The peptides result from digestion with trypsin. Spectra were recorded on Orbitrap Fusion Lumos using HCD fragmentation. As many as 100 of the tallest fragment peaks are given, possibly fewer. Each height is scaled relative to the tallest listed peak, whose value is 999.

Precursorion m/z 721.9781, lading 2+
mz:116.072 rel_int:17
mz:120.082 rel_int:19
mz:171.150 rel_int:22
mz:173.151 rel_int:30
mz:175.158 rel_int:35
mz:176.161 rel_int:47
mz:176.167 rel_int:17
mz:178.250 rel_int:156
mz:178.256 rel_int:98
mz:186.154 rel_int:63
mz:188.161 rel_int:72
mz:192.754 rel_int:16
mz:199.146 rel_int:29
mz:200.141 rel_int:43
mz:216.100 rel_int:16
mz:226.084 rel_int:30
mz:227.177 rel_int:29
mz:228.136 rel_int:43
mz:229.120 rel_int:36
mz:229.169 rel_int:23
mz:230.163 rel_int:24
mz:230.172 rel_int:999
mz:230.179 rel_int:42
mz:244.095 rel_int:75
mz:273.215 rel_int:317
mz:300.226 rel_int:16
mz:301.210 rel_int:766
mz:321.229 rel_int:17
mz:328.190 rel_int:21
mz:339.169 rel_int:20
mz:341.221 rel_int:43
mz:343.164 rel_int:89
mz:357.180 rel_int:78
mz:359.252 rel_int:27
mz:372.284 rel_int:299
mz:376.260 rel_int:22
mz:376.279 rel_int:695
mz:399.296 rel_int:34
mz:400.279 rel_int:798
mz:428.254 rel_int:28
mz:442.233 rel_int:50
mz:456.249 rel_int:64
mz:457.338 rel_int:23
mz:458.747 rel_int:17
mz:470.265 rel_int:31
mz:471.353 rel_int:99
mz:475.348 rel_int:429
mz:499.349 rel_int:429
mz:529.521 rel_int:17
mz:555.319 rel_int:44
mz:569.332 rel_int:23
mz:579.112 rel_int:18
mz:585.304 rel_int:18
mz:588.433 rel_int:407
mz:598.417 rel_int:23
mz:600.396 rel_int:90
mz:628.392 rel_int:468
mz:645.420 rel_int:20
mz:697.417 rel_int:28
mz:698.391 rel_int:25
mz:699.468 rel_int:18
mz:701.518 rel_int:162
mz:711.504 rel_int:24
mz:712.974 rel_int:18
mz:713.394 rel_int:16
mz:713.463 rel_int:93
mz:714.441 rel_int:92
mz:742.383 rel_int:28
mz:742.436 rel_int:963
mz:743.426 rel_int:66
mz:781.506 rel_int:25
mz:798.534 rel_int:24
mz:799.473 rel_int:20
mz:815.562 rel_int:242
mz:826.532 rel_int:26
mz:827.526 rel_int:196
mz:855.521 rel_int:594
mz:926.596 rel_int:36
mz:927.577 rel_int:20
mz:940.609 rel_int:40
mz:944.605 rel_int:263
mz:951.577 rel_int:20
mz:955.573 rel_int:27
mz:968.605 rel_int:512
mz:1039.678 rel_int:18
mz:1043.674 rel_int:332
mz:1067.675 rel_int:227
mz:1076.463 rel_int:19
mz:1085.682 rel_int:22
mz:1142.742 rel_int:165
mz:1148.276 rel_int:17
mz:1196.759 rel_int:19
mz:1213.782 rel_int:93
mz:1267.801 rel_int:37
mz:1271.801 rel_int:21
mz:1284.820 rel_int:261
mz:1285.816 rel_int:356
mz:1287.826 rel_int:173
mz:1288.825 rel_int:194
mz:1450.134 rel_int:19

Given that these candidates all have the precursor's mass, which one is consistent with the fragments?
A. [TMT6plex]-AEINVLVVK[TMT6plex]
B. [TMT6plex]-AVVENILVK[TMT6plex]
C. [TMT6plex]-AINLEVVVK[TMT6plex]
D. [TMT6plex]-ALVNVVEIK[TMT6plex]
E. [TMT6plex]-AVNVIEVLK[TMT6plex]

Choice B ([TMT6plex]-AVVENILVK[TMT6plex]). The number of matched b and y ions is 6 for A, 16 for B, 6 for C, 4 for D and 8 for E.

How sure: very strong, 99%
Peak assignments: 230.172 cleaved tag; 742.436 b5; 400.279 b2; 301.210 b1; 376.279 y1; 855.521 b6; 968.605 b7; 628.392 b4; 499.349 b3; 475.348 y2; 588.433 y3; 1043.674 y7; 273.215 a1; 372.284 a2; 944.605 y6; 815.562 y5; 1067.675 b8; 827.526 a6; 1142.742 y8; 701.518 y4; 471.353 a3; 713.463 prec-NH3^2; 714.441 a5; 600.396 a4; 343.164 int VEN; 357.180 int ENI; 244.095 int EN; 456.249 int VENI; 442.233 int VVEN; 228.136 int NI; 200.141 int NI-CO; 341.221 int NIL; 940.609 a7; 926.596 y6-H2O; 229.120 int VE; 470.265 int ENIL; 226.084 int EN-H2O; 227.177 int IL; 199.146 int VV; 359.252 y1-NH3; 798.534 y5-NH3; 457.338 y2-H2O; 171.150 int VV-CO; 328.190 int VVE; 339.169 int ENI-H2O; 927.577 y6-NH3; 951.577 b7-NH3; 712.974 prec-H2O^2; 1039.678 a8; 216.100 int EN-CO